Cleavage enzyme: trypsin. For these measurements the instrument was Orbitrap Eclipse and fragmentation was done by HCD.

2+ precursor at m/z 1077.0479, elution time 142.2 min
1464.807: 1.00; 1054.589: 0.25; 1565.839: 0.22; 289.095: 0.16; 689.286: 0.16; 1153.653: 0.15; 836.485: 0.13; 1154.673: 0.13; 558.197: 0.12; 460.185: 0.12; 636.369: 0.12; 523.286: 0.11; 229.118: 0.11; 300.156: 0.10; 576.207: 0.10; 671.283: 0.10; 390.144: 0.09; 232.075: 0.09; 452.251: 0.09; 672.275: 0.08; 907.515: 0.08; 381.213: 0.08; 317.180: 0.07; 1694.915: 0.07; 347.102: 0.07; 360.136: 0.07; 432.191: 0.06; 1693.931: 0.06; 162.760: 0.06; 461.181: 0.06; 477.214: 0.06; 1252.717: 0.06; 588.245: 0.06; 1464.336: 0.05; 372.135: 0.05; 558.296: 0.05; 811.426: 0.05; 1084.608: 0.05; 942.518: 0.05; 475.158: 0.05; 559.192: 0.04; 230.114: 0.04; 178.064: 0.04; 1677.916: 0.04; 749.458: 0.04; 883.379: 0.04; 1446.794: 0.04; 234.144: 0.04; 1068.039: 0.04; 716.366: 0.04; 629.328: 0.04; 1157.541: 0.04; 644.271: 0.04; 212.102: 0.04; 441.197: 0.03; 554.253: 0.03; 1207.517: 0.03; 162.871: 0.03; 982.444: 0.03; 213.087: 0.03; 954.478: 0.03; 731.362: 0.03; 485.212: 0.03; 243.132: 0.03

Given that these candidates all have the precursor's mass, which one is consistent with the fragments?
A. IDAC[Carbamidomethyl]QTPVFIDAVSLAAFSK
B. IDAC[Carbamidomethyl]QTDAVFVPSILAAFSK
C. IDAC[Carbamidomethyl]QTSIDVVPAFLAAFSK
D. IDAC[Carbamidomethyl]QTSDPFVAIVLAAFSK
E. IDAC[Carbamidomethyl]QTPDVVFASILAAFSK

E

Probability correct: 99%
Fragment ions: {"212.102": "int QT-H2O", "213.087": "int PD", "229.118": "b2", "230.114": "int QT", "232.075": "int AC[Carbamidomethyl]", "234.144": "y2", "289.095": "int C[Carbamidomethyl]Q", "300.156": "b3", "347.102": "int DAC[Carbamidomethyl]", "372.135": "int C[Carbamidomethyl]QT-H2O", "381.213": "y3", "390.144": "int C[Carbamidomethyl]QT", "432.191": "a4", "452.251": "y4", "460.185": "b4", "461.181": "int AC[Carbamidomethyl]QT", "475.158": "int DAC[Carbamidomethyl]Q", "523.286": "y5", "588.245": "b5", "629.328": "int PDVVFA", "636.369": "y6", "671.283": "b6-H2O", "672.275": "b6-NH3", "689.286": "b6", "749.458": "y7", "836.485": "y8", "883.379": "b8-H2O", "907.515": "y9", "954.478": "y18-NH3^2+", "982.444": "b9-H2O", "1054.589": "y10", "1068.039": "parent-H2O^2+", "1153.653": "y11", "1252.717": "y12", "1446.794": "y14-H2O", "1464.807": "y14", "1565.839": "y15", "1693.931": "y16"}